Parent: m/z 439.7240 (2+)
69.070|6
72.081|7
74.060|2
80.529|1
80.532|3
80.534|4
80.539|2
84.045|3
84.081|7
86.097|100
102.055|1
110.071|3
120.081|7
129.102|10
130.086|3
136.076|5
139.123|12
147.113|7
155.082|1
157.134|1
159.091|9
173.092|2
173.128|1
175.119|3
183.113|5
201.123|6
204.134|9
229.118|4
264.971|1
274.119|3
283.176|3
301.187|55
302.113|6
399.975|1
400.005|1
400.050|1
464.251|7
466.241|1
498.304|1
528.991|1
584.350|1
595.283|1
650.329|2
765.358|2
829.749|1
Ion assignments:
  147.113 y1
  204.134 y2
  301.187 y3
  464.251 y4
  650.329 y5
  765.358 y6
  229.118 b2
  129.102 y1-18
  130.086 y1-17
  283.176 y3-18
  201.123 a2
  155.082 internal PG
  274.119 internal DW-28
  302.113 internal DW
  84.081 K-17 immonium
  86.097 L/I immonium
  136.076 Y immonium
  159.091 W immonium
Shortlist:
1) IDWYPGK, 99%
Bonds covered: 6 of 6
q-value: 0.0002
Source protein: Set, putative (G4LY72)
Location: 153-159
Protein's organism: Schistosoma mansoni

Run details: The sample was taken from Schistosoma mansoni. Digestion was done with trypsin.